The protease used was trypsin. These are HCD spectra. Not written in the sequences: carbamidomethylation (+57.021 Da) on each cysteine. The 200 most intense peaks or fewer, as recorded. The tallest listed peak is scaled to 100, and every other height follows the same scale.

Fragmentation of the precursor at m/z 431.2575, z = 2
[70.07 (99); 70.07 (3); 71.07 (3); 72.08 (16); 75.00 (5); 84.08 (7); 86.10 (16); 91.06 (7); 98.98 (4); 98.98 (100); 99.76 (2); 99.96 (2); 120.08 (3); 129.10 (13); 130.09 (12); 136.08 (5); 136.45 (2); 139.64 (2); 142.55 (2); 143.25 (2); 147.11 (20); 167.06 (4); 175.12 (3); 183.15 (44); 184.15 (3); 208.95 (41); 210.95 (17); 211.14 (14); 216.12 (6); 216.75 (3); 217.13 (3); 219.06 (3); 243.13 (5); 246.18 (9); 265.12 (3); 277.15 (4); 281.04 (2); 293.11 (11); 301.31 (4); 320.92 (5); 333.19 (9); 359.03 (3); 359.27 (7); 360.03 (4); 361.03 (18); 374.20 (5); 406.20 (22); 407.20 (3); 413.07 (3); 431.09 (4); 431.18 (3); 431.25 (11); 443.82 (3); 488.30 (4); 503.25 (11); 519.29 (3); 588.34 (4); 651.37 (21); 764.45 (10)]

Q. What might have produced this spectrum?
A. PLYELVK, 99%

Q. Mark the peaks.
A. 70.07 Imm-P, 71.07 Imm-P iso1, 72.08 Imm-V, 84.08 Imm-K-NH3, 86.10 Imm-L/I, 129.10 y1-H2O, 130.09 y1-NH3, 136.08 Imm-Y, 147.11 y1, 183.15 a2, 184.15 a2 iso1, 211.14 b2, 243.13 int EL, 246.18 y2, 265.12 int YE-CO, 277.15 int LY, 293.11 int YE, 359.27 y3, 374.20 b3, 406.20 int LYE, 407.20 int LYE iso1, 488.30 y4, 503.25 b4, 651.37 y5, 764.45 y6

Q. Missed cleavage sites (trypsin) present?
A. No, none.

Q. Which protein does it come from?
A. Complement component C7 (C7, P10643), residues 423 to 429.

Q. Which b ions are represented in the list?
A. b2, b3 and b4.

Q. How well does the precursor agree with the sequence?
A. That is an error of -0.4 ppm, since the calculated m/z is 431.2577.